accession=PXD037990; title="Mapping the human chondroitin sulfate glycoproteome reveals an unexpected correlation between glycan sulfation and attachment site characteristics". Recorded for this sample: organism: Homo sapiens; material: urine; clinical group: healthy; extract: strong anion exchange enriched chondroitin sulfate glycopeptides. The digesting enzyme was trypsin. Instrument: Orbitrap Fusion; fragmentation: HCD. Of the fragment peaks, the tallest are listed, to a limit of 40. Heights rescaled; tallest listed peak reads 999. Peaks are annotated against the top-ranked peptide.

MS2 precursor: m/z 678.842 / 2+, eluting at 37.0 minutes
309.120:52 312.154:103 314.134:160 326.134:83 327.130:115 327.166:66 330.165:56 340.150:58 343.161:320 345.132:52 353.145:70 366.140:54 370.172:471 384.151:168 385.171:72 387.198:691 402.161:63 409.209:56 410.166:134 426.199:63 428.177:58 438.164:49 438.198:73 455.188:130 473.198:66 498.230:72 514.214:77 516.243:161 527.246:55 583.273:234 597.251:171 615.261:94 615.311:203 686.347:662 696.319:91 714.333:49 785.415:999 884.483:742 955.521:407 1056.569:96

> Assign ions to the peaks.
mz,ion
785.415,y(7)
884.483,y(8)
387.198,y(3)
686.347,y(6)
370.172,y(3)-NH3
955.521,y(9)
615.311,y(5)
384.151,b(4)-H2O
516.243,y(4)
455.188,b(5)-H2O
1056.569,y(10)
498.230,y(4)-H2O
473.198,b(5)
402.161,b(4)

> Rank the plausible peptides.
GENTAVVAVEPDR
Reliability: 0.99

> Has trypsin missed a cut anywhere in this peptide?
Zero missed sites.

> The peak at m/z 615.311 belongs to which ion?
The ion y(5) accounts for m/z 615.311: the last 5 residues (VEPDR), charge 1+.